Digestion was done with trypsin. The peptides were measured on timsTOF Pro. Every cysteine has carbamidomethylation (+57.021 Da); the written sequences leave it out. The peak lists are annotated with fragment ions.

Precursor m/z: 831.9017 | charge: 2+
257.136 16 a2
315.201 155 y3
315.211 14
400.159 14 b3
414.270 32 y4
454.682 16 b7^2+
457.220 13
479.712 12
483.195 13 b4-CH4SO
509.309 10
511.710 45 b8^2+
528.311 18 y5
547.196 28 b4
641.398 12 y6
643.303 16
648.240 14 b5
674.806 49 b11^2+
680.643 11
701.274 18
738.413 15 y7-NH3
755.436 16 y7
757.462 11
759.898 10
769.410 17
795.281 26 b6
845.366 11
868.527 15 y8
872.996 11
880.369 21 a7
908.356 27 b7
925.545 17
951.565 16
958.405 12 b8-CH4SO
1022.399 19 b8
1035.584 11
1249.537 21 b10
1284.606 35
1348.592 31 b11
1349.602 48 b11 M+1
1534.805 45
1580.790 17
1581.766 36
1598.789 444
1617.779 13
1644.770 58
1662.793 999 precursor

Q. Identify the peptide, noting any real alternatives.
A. HFDM[Oxidation]TM[Oxidation]INLNVPAK, probability 99%

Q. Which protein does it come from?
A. DBH-like monooxygenase protein 2 homolog (LOC113120504, A0A6P6RLI1, Carassius auratus), residues 191 to 204.

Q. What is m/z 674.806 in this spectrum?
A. The peak at m/z 674.806 belongs to b11^2+, i.e. the first 11 residues (HFDMTMINLNV), charge 2+.